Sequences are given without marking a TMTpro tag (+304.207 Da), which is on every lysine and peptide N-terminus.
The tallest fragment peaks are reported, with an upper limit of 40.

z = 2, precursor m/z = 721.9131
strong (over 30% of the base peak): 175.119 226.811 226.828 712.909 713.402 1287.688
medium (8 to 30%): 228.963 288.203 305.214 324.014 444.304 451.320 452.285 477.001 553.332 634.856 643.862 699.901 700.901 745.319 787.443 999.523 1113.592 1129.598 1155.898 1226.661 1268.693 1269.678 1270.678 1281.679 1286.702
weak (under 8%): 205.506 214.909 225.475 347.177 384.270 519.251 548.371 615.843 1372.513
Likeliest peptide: FTPHPDLRR (confidence 0.98)
Calculated mass: 1441.8115 Da
Backbone bonds with an ion: 5 of 8
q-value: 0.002
Precursor neutral mass: 1441.812 Da
Fragment assignments:
- 175.119: y1+
- 444.304: y3+
- 452.285: b1+
- 553.332: b2+
- 787.443: b4+
- 999.523: b6+
- 634.856: b8++
- 712.909: p-H2O++
- 713.402: p-NH3++
- 305.214: tag ion

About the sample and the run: The enzyme used for digestion was trypsin. MS instrument: Orbitrap Fusion Lumos.